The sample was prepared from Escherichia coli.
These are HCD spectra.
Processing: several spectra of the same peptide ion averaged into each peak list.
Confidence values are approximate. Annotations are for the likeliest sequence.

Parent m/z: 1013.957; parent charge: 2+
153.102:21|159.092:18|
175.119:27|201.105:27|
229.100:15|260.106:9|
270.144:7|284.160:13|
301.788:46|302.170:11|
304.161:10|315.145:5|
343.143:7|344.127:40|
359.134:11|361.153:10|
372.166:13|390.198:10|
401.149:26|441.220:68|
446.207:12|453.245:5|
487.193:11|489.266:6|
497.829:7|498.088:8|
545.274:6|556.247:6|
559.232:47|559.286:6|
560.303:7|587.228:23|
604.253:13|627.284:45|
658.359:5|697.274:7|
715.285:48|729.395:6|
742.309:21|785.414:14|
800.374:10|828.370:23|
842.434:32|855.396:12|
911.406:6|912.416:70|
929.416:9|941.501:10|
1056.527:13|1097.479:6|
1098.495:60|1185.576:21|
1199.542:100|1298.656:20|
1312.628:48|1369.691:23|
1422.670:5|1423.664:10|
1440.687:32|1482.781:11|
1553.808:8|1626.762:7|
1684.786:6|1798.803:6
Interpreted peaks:
  159.092 immonium W
  175.119 y1
  201.105 a2
  229.100 b2
  304.161 y2
  315.145 int(WQ)
  344.127 b3
  359.134 int(DGW)
  372.166 int(GWQ)
  401.149 b4
  441.220 y3
  487.193 int(DGWQ)
  556.247 y4
  559.232 a5
  587.228 b5
  627.284 y5
  697.274 b6-H2O
  715.285 b6
  742.309 y6
  800.374 a7
  828.370 b7
  855.396 y7
  911.406 b8-H2O
  912.416 y8
  929.416 b8
  1097.479 b9-H2O
  1098.495 y9
  1199.542 y10
  1312.628 y11
  1422.670 y12-H2O
  1423.664 y12-NH3
  1440.687 y12
  1626.762 y13
  1798.803 y15
Peptide call: PMDGWQITWGLDADHER
How sure: 99%
Formula: C89H127N25O28S
Matched intensity: 70%
Cleavages seen: 15 of 16
Residues the ladder does not order: P1-M2